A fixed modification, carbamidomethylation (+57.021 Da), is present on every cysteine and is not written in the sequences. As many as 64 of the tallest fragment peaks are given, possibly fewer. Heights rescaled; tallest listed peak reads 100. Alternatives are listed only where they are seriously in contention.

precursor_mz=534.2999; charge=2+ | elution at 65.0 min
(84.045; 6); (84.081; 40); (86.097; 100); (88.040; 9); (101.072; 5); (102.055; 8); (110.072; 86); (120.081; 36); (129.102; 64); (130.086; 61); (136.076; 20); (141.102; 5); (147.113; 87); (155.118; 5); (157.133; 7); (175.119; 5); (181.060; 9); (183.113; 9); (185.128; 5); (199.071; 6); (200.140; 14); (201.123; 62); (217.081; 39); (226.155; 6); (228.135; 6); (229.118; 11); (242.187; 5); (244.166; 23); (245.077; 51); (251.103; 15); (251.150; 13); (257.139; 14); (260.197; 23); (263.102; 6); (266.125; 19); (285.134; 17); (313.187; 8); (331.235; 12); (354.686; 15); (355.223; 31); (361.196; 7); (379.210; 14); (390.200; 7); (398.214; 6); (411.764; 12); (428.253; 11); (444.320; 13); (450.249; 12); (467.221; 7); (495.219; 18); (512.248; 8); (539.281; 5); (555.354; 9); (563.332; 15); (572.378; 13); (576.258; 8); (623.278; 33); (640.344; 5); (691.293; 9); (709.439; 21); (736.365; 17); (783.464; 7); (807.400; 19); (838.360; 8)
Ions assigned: 147.113 (y1 +K), 260.197 (y2 +L), 331.235 (y3 +A), 444.320 (y4 +I), 572.378 (y5 +Q), 709.439 (y6 +H), 355.223 (y6^2), 411.764 (y7^2 +L), 245.077 (b2 +DE), 495.219 (b4 +LH), 623.278 (b5 +Q), 736.365 (b6 +I), 807.400 (b7 +A), 129.102 (y1-H2O), 130.086 (y1-NH3), 242.187 (y2-H2O), 555.354 (y5-NH3), 88.040 (a1), 217.081 (a2), 157.133 (int IA-CO), 185.128 (int IA), 251.150 (int LH), 266.125 (int HQ), 313.187 (int QIA), 379.210 (int LHQ), 450.249 (int HQIA), 84.045 (imm E-H2O), 84.081 (imm K-NH3), 86.097 (imm L/I), 101.072 (imm Q), 102.055 (imm E), 110.072 (imm H)
Possible peptides:
- DELHQIALK with an M+1 precursor [probable]
- HFLIEPSPK [unlikely]
Another sequence also explains some of the peaks.
Calculated mass: 1065.5819 Da
Share of listed intensity explained: 69%
Precursor neutral mass: 1066.585 Da (M+1 peak)

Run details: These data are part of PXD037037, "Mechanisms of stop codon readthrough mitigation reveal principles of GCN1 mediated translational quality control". Species listed for the study: Caenorhabditis elegans and Homo sapiens. Enzyme used for proteolysis: trypsin. Fragmentation: HCD; instrument: Q Exactive HF.